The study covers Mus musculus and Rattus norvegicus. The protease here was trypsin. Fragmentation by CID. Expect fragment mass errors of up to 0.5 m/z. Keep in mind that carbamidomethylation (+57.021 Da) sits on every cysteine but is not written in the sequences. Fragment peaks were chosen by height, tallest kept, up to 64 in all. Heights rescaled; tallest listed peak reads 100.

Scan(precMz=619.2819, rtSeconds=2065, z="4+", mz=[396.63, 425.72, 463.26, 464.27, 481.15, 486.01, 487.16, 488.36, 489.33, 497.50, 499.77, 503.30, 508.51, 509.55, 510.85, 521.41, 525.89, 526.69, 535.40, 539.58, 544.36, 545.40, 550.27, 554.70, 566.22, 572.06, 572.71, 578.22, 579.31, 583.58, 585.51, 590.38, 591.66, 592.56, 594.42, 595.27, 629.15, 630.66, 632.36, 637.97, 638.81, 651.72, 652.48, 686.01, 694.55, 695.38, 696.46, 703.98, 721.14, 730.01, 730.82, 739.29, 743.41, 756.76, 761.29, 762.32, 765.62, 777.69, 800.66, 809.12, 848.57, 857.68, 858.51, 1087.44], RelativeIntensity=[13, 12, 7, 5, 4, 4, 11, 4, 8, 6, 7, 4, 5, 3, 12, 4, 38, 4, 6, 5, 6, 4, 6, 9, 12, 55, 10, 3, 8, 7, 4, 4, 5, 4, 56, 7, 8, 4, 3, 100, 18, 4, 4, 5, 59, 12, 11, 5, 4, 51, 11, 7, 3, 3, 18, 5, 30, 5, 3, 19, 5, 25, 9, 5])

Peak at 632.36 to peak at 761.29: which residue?
A residue mass of 129.04, that of glutamate (E), matches the observed gap of 128.93.

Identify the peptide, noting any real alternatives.
GSDKDEEPSAALSHGQGYRPCGR 99%

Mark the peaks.
425.72 y11³⁺, 487.16 y13³⁺, 489.33 y4, 503.30 b5, 510.85 y14³⁺, 525.89 y9²⁺, 544.36 b11²⁺, 572.06 y16³⁺, 594.42 y10²⁺, 632.36 b6, 637.97 y11²⁺, 694.55 y12²⁺, 730.01 y13²⁺, 761.29 b7, 762.32 b7 isotope, 765.62 y14²⁺, 809.12 y15²⁺, 857.68 y16²⁺, 1087.44 b11

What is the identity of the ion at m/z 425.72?
Ion: y11³⁺. m/z: 425.72. Corresponds to the last 11 residues (SHGQGYRPCGR), charge 3+.

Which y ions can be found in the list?
y4, y9, y10, y11, y12, y13, y14, y15 and y16.